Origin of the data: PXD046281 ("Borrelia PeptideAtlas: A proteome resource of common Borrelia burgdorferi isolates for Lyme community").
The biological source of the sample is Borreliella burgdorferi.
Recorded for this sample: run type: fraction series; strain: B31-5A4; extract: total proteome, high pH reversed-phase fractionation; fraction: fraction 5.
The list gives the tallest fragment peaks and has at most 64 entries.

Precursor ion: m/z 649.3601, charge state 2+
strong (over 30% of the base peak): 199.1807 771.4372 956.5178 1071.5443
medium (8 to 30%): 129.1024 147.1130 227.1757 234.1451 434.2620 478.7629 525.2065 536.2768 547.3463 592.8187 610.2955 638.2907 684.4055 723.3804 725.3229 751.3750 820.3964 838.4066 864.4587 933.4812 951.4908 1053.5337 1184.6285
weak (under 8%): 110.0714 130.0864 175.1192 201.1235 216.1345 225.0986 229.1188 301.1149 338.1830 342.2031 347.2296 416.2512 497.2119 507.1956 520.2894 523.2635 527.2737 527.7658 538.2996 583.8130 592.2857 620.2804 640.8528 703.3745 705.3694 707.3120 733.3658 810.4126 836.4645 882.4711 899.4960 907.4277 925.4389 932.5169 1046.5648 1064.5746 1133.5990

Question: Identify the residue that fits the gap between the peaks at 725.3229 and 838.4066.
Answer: Delta = 113.0837; match: leucine or isoleucine (L/I) (residue mass 113.0841).

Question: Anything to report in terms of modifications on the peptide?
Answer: Yep: acetylation on the N-terminus, oxidation on M2 and phosphorylation on T5.

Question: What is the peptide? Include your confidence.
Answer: [Acetyl]-IM[Oxidation]IKT[Phospho]ILISK (firm)

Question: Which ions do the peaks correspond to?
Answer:
ion	m/z
y1	147.1130
y2	234.1451
y3	347.2296
y7	882.4711
b5	725.3229
b6	838.4066
b7	951.4908
b8	1064.5746
y1-H2O	129.1024
y1-NH3	130.0864
y2-H2O	216.1345
y7-H2O	864.4587
b4-NH3	527.2737
b5-H2O	707.3120
b6-H2O	820.3964
b7-H2O	933.4812
b8-H2O	1046.5648
b9-H2O	1133.5990
a6	810.4126
parent-NH3 2+	640.8528

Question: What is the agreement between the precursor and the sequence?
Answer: Error -5.5 ppm vs. calculated m/z 649.3637.

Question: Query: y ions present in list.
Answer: y1, y2, y3 and y7.

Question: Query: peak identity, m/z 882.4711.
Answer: Identity of m/z 882.4711: y7 - the last 7 residues (KTILISK), charge 1+.